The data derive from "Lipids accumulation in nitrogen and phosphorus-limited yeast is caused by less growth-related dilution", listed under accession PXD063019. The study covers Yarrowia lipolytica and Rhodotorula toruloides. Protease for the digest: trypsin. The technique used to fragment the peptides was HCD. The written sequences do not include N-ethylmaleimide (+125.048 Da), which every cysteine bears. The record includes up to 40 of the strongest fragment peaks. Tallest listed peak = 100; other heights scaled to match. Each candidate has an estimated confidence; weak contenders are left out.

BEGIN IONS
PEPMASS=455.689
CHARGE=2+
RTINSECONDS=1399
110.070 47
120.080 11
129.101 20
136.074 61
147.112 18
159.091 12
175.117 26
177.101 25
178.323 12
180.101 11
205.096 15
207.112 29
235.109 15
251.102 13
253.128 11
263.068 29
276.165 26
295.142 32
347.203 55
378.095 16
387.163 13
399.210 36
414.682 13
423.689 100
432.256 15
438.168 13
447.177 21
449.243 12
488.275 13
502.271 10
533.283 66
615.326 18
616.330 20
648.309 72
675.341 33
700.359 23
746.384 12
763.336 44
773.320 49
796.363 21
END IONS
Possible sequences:
- M[Oxidation]DDWATR (firm, 99%)
PTMs: oxidation on M1 | Molecular formula: C37H55N11O14S | Calculated mass: 909.3651 Da | Explained intensity: 43% | Cleavages seen: 6 of 6 | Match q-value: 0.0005 | Observed mass: 909.363 Da | Residues whose order the peaks leave open: none
Assignments: {"159.091": "W immonium", "175.117": "y1", "263.068": "b2", "276.165": "y2", "347.203": "y3", "378.095": "b3", "423.689": "prec-CH4SO 2+", "447.177": "prec-NH3 2+", "533.283": "y4", "648.309": "y5", "763.336": "y6"}